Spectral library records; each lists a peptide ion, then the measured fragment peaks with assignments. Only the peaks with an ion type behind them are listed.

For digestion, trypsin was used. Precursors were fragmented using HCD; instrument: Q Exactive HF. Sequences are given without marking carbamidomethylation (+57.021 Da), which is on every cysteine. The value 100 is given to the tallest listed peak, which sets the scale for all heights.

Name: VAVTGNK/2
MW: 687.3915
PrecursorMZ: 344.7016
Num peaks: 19
129.102 100 y1-H2O
130.086 30 y1-NH3
141.065 7 int TG-H2O
143.117 100 a2
147.112 50 y1
159.076 13 int TG
171.112 62 b2
173.128 11 int VT-CO
201.122 13 int VT
244.128 8 y2-NH3
261.155 16 y2
273.117 9 int TGN
301.149 5 y3-NH3
318.176 32 y3
372.186 4 int VTGN
402.198 7 y4-NH3
419.223 53 y4
518.291 38 y5
589.329 31 y6
P(correct): 99%

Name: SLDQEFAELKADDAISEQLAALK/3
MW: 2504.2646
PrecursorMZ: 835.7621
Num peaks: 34
101.071 18 imm Q
102.055 8 imm E
120.080 28 imm F
129.102 38 y1-H2O
130.086 8 y1-NH3
147.112 16 y1
157.133 8 int AI-CO
173.128 100 a2
185.128 8 int AI
201.086 8 int AE
201.122 38 b2
217.080 5 int SE
219.112 6 int FA
229.116 7 int LD
242.149 8 int QL
242.185 9 y2-H2O
244.092 16 int DQ
258.106 9 int QE
260.196 10 y2
316.148 9 b3
331.233 10 y3
345.138 6 int SEQ
348.155 8 int EFA
373.134 13 int DQE
402.271 10 y4
515.352 6 y5
637.327 6 y12^2
772.453 6 y7
859.486 26 y8
967.011 5 y18^2
972.569 7 y9
1043.613 6 y10
1153.073 5 y21^2
1344.699 8 y13
P(correct): 99%

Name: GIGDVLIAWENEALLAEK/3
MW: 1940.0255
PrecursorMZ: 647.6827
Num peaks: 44
102.055 13 imm E
129.102 10 y1-H2O
130.086 7 y1-NH3
143.118 100 a2
147.113 15 y1
157.133 4 int IA-CO
159.092 61 imm W
171.113 24 b2
185.128 10 int IA
185.165 5 int VL-CO
199.180 12 int LI-CO
201.087 4 int EA
213.159 9 int VL
216.100 5 int EN-CO
226.082 6 int EN-H2O
227.175 12 int LI
228.134 5 b3
230.129 9 int AW-CO
244.092 8 int EN
258.123 13 int AW
258.145 7 y2-H2O
272.124 25 int GDV
276.155 10 y2
286.139 6 int IGD
298.212 6 int LIA
314.172 4 int EAL
315.130 8 int NEA
328.186 3 int DVL
343.161 8 b4
347.192 23 y3
385.208 15 int IGDV
442.227 7 b5
460.277 19 y4
527.320 3 a6
555.312 7 b6
573.360 14 y5
644.398 19 y6
773.440 6 y7
887.483 17 y8
998.510 4 y9-H2O
999.506 5 y9-NH3
1016.525 12 y9
1202.606 7 y10
1273.642 7 y11
P(correct): 99%